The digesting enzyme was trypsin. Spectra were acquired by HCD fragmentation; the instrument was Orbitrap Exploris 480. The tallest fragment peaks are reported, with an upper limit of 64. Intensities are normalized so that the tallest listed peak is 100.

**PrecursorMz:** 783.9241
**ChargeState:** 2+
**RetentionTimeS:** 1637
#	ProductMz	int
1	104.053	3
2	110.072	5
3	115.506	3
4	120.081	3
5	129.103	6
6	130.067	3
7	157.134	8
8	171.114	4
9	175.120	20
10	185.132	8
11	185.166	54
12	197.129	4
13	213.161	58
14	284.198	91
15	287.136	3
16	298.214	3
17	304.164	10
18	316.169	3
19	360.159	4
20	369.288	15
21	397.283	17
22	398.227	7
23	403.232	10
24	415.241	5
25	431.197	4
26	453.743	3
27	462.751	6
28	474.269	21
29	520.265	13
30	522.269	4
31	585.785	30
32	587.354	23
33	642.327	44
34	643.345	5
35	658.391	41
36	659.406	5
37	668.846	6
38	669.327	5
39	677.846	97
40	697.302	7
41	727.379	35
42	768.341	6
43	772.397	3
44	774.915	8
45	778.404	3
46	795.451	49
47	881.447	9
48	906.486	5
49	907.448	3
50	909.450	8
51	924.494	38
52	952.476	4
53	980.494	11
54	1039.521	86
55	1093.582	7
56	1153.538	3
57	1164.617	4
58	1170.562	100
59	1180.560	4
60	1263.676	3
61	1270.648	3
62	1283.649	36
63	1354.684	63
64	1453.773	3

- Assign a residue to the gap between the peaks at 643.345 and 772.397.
  The match is glutamate (E): gap 129.052, residue mass 129.043.

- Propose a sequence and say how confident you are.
    IVALMDEHALAVER (0.99)

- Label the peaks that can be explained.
  104.053: immonium M, 110.072: immonium H, 171.114: int. VA, 175.120: y1, 185.166: a2, 213.161: b2, 284.198: b3, 287.136: y2-NH3, 304.164: y2, 316.169: int. ALM, 360.159: int. LMD, 369.288: a4, 397.283: b4, 398.227: y7(2+), 403.232: y3, 415.241: int. VALM, 431.197: int. ALMD, 453.743: y8-H2O(2+), 462.751: y8(2+), 474.269: y4, 520.265: y9(2+), 585.785: y10(2+), 587.354: y5, 642.327: y11(2+), 643.345: b6, 658.391: y6, 668.846: y12-H2O(2+), 669.327: y12-NH3(2+), 677.846: y12(2+), 727.379: y13(2+), 772.397: b7, 774.915: prec-H2O(2+), 795.451: y7, 906.486: y8-H2O, 909.450: b8, 924.494: y8, 980.494: b9, 1039.521: y9, 1093.582: b10, 1153.538: y10-NH3, 1164.617: b11, 1170.562: y10, 1263.676: b12, 1283.649: y11, 1354.684: y12

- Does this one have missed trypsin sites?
  No missed cleavages.

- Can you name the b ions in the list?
  b2, b3, b4, b6, b7, b8, b9, b10, b11 and b12.